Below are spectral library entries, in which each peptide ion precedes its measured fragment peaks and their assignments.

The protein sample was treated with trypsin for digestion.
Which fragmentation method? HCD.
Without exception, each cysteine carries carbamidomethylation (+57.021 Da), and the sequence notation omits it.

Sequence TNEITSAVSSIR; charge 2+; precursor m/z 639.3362
96.954 9%
101.071 25%
102.055 37% Imm-E
110.072 46%
115.087 17%
116.071 9%
120.081 70%
127.087 49%
129.066 31%
129.102 100%
130.086 21%
133.043 59%
136.076 51%
138.055 21%
141.102 9%
144.080 12%
145.097 52%
147.113 33%
155.081 15%
157.061 9%
157.134 14%
158.092 14% y_1-17
159.077 10%
159.092 17%
171.077 25%
172.071 13%
173.092 26%
173.129 14%
175.119 91% y_1
181.061 11%
183.149 10%
185.128 11%
185.165 13%
186.124 9%
188.103 12% a_2
197.129 16%
198.088 12% b_2-18
199.071 26% b_2-17
201.124 24%
215.139 21%
216.098 98% b_2
226.082 10%
229.118 11%
240.135 9% SAV-18 internal
242.113 19%
243.135 12%
244.092 20%
248.070 10%
258.145 17% SAV internal
260.197 9%
271.176 11% y_2-17
328.113 24% b_3-17
345.139 43% b_3
361.153 9%
395.192 9%
462.267 15% y_4
561.337 9% y_5
701.458 10%
719.406 27% y_7
743.444 10%
820.453 62% y_8
890.506 10%
933.533 15% y_9
1062.576 11% y_10
How sure: confident